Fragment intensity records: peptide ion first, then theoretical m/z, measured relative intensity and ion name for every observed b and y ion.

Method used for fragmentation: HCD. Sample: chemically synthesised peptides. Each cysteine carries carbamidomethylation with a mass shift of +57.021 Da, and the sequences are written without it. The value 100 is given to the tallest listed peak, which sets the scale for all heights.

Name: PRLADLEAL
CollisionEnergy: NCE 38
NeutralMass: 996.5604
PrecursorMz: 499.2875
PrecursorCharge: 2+
m/z (Th),RA,assignment
866.47,11,b8+
795.44,70,b7+
666.39,42,b6+
553.31,100,b5+
438.28,6,b4+
367.25,2,b3+
333.70,1,b6++
277.16,14,b5++
254.16,7,b2+
203.14,23,y2+
132.10,48,y1+
$$$$

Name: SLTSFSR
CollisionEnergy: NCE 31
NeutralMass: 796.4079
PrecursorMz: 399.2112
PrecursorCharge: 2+
m/z (Th),RA,assignment
710.38,2,y6+
597.30,100,y5+
496.25,34,y4+
409.22,17,y3+
302.17,2,b3+
262.15,7,y2+
201.12,18,b2+
175.12,10,y1+
$$$$

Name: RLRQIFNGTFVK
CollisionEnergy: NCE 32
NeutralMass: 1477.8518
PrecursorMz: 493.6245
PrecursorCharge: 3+
m/z (Th),RA,assignment
1233.69,2,b10+
1086.62,2,b9+
812.43,2,y7+
666.88,25,b11++
665.36,3,y6+
617.35,100,b10++
551.32,1,y5+
543.81,73,b9++
494.30,19,y4+
493.29,16,b8++
464.78,5,b7++
426.29,1,b3+
407.76,3,b6++
393.25,1,y3+
334.22,1,b5++
277.68,1,b4++
246.18,9,y2+
147.11,34,y1+
$$$$

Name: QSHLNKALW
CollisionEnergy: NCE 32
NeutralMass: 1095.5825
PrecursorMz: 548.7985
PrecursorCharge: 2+
m/z (Th),RA,assignment
892.50,17,b8+
881.50,18,y7+
779.42,19,b7+
708.38,11,b6+
631.36,20,y5+
580.28,17,b5+
484.77,16,y8++
466.24,10,b4+
446.75,14,b8++
441.25,44,y7++
390.21,12,b7++
354.69,6,b6++
353.16,15,b3+
318.18,50,y2+
216.10,7,b2+
205.10,100,y1+
$$$$

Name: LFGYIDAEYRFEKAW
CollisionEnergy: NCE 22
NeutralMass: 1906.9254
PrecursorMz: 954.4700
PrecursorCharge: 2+
m/z (Th),RA,assignment
1647.78,4,y13+
1632.81,2,b13+
1504.71,9,b12+
1427.70,9,y11+
1375.67,2,b11+
1314.61,17,y10+
1228.60,4,b10+
1199.58,11,y9+
1128.55,5,y8+
1072.50,1,b9+
999.50,9,y7+
909.44,4,b8+
897.93,10,y14++
852.43,100,b14++
836.44,5,y6+
824.39,33,y13++
816.91,30,b13++
795.88,9,y12++
780.39,2,b7+
752.86,5,b12++
714.35,5,y11++
709.36,10,b6+
680.34,2,y5+
594.33,6,b5+
533.27,2,y4+
481.24,13,b4+
404.23,12,y3+
318.18,9,b3+
276.13,5,y2+
261.16,8,b2+
205.10,2,y1+
$$$$

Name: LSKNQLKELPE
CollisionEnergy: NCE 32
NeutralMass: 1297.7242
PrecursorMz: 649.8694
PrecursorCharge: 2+
m/z (Th),RA,assignment
1054.63,30,b9+
970.52,5,y8+
941.54,13,b8+
684.40,6,b6+
615.33,4,y5+
593.33,4,y10++
576.34,3,b10++
571.32,2,b5+
549.81,8,y9++
527.82,4,b9++
471.27,5,b8++
443.26,4,b4+
358.20,5,y3+
245.11,100,y2+
148.06,6,y1+
$$$$

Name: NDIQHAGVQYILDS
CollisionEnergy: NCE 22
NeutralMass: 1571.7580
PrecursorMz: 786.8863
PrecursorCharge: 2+
m/z (Th),RA,assignment
1352.70,5,b12+
1239.61,43,b11+
1230.61,2,y11+
1126.53,36,b10+
1102.55,2,y10+
963.46,25,b9+
835.41,13,b8+
738.37,5,y6+
736.34,2,b7+
734.36,36,b13++
679.32,4,b6+
676.85,37,b12++
672.35,2,y12++
620.31,91,b11++
610.31,8,y5+
608.28,3,b5+
563.77,100,b10++
482.24,12,b9++
471.22,2,b4+
447.24,9,y4+
343.16,6,b3+
334.16,29,y3+
230.08,4,b2+
221.08,11,y2+
$$$$

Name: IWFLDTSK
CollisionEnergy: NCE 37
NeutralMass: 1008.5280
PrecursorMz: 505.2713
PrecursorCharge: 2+
m/z (Th),RA,assignment
896.45,26,y7+
710.37,100,y6+
563.30,43,y5+
450.22,55,y4+
447.24,4,b3+
335.19,65,y3+
300.17,27,b2+
234.14,36,y2+
147.11,18,y1+
$$$$

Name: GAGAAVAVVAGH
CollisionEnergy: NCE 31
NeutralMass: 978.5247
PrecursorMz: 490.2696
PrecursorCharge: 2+
m/z (Th),RA,assignment
851.47,18,y10+
794.45,7,y9+
723.41,57,y8+
652.38,69,y7+
597.34,7,b8+
553.31,100,y6+
482.27,37,y5+
427.23,12,b6+
383.20,45,y4+
328.16,49,b5+
326.69,5,y7++
284.14,51,y3+
257.12,39,b4+
213.10,36,y2+
186.09,56,b3+
156.08,34,y1+
129.07,26,b2+
$$$$

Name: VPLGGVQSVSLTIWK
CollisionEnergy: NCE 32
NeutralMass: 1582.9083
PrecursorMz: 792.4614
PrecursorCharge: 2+
m/z (Th),RA,assignment
1484.85,5,y14+
1387.79,41,y13+
1274.71,72,y12+
1251.73,3,b13+
1217.69,22,y11+
1160.67,11,y10+
1138.65,5,b12+
1061.60,45,y9+
1037.60,8,b11+
933.54,41,y8+
924.51,15,b10+
846.51,16,y7+
837.48,11,b9+
747.44,36,y6+
742.93,100,y14++
738.41,12,b8+
694.40,9,y13++
660.41,12,y5+
651.38,12,b7+
547.32,22,y4+
523.32,15,b6+
446.28,19,y3+
424.26,43,b5+
367.23,15,b4+
333.19,98,y2+
310.21,15,b3+
197.13,67,b2+
147.11,28,y1+
$$$$